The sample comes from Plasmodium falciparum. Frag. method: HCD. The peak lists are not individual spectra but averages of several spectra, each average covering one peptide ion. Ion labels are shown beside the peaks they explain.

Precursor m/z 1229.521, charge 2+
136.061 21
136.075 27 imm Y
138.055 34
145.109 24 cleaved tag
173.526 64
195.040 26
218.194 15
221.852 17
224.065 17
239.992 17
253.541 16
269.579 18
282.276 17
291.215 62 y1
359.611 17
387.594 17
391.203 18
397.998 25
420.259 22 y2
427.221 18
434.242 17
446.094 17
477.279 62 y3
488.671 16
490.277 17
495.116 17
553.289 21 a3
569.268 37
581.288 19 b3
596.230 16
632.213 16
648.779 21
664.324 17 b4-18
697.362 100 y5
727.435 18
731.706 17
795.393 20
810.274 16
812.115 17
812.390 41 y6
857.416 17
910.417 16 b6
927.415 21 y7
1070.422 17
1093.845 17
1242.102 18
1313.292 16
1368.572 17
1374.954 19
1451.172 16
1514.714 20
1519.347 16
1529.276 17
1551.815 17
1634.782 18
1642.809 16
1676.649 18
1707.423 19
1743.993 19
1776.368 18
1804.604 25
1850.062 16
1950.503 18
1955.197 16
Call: (+144.10)-IYC(+57.02)TNNNGDGYDDDGYGEK(+144.10) [good]
Modified residues: an iTRAQ 4-plex tag on the N-terminus, carbamidomethylation on C3 and an iTRAQ 4-plex tag on K19
Share of listed intensity explained: 30%
Cleavages seen: 8 of 18
Residues the ladder does not order: I1-C3, T4-N6, N7-D12, G15-Y16